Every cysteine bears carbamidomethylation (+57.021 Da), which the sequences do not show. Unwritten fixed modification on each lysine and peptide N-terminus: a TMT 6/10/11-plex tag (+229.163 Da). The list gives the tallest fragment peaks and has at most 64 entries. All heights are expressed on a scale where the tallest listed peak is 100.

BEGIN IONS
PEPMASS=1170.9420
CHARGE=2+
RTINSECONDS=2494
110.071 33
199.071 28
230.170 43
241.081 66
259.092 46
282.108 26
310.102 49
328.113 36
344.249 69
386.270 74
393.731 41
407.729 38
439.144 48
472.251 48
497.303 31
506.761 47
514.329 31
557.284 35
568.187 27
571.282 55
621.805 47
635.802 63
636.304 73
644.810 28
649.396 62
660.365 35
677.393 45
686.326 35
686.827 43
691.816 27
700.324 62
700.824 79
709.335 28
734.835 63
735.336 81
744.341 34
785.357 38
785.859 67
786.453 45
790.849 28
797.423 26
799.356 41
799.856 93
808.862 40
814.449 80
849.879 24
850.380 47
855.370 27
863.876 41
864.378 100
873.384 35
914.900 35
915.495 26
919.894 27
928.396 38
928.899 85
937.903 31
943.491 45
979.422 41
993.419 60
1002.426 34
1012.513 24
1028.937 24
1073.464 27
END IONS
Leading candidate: RQYHES[Phospho]EEES[Phospho]EEEEAA
Confidence: 99%
Molecular formula: C86[13C]4H136N23[15N]O45P2; Calculated mass: 2339.8671 Da; Error: +1.0 ppm
Labelled peaks:
110.07 → imm(H)
230.17 → whole tag
386.27 → b1
497.30 → b2-NH3
514.33 → b2
635.80 → b8-H3PO4++
636.30 → b8-H3PO4++ iso1
649.40 → a3
660.37 → b3-NH3
677.39 → b3
700.32 → b9-H3PO4++
700.82 → b9-H3PO4++ iso1
786.45 → a4
797.42 → b4-NH3
814.45 → b4
915.50 → a5
943.49 → b5
1012.51 → b6-H3PO4

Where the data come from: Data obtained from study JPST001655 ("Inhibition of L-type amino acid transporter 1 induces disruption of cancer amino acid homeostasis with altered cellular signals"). Sample source (organism): Homo sapiens. The sample: material: biliary tract cancer cells; strain: KKU-100; time: 15 min; extract: Fe(III)-IMAC phosphopeptide enrichment. The peptides come from proteins digested with trypsin. Data were collected on Q Exactive.